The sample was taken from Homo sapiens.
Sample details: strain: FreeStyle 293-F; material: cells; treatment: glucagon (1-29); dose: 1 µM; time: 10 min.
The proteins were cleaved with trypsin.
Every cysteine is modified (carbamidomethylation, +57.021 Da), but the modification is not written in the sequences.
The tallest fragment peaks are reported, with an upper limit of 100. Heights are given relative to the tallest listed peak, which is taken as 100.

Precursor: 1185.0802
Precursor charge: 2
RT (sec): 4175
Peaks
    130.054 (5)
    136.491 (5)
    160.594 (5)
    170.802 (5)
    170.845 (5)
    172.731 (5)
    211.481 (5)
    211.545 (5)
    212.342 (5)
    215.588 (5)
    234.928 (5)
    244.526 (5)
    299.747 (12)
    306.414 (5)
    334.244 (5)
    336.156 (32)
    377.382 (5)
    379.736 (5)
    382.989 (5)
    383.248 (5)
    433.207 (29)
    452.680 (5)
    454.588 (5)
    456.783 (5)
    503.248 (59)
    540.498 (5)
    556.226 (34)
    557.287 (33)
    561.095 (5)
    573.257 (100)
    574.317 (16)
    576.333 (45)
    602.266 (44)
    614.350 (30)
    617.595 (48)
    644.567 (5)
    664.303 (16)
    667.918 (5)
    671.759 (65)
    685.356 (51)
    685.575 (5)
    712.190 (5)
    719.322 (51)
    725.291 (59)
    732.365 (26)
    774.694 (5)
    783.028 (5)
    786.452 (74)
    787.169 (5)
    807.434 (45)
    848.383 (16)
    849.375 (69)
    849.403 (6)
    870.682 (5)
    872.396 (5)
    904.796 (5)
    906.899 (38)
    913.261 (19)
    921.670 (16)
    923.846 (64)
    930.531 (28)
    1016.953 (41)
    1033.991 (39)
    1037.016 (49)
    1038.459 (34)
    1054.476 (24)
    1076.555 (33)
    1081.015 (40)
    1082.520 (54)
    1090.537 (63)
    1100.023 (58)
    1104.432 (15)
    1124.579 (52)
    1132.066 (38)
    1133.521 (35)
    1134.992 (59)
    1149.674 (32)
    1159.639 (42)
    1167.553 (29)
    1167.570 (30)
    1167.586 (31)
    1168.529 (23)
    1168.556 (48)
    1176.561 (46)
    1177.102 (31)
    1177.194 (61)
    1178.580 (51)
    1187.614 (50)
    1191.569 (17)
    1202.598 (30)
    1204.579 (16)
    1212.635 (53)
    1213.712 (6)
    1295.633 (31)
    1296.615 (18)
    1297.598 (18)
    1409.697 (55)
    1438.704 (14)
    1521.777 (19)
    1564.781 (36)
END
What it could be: none found